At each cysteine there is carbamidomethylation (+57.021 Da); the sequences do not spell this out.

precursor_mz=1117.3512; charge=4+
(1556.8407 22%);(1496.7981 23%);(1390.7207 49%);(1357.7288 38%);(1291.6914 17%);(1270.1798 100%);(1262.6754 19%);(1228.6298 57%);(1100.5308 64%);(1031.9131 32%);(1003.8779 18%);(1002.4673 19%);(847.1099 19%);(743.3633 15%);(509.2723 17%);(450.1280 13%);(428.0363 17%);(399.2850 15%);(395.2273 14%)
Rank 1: no confident match
Observed mass: 4465.376 Da

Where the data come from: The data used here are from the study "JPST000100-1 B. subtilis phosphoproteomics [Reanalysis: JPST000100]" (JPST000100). Origin (species): Bacillus subtilis. Bacterial protein digestion, phosphopeptide enrichment, LC-MS/MS on a TripleTOF 5600. Sample details: extract: phosphopeptide enrichment. For digestion, trypsin was used. Recorded on TripleTOF 5600.